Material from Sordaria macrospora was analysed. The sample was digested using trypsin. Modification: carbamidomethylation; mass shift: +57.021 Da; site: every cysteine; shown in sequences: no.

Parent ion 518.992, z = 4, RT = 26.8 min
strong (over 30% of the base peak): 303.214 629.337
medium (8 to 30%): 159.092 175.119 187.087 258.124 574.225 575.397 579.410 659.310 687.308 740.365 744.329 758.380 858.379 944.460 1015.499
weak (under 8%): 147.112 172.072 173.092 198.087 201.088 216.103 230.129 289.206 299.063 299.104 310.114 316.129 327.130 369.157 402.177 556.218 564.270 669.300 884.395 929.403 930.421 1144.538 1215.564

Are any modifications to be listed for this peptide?
No modification to report.

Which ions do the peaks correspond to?
- y1 +R, 175.119
- y2 +K, 303.214
- y5 +PND, 629.337
- y6 +E, 758.380
- y7 +W, 944.460
- y8 +A, 1015.499
- y9 +E, 1144.538
- y10 +A, 1215.564
- b3 +TYH, 402.177
- b5 +GD, 574.225
- b6 +I, 687.308
- b7 +G, 744.329
- b8 +N, 858.379
- b9 +A, 929.403
- y6-18, 740.365
- b5-18, 556.218
- b6-18, 669.300
- a6, 659.310
- int. GN, 172.072
- int. AE-28, 173.092
- int. AE, 201.088
- int. AW-28, 230.129
- int. AW, 258.124
- int. HGD, 310.114
- int. WE, 316.129
- int. PND, 327.130
- imm. W, 159.092

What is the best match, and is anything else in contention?
TYHGDIGNAEAWEPNDKR
Chance of being right: 99%

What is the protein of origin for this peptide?
Methyltransferase (SMACR_08783, A0A8S8ZKI3), residues 87 to 104.

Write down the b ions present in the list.
b3, b5, b6, b7, b8 and b9.

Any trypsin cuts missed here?
1 altogether: after K17.

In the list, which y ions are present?
y1, y2, y5, y6, y7, y8, y9 and y10.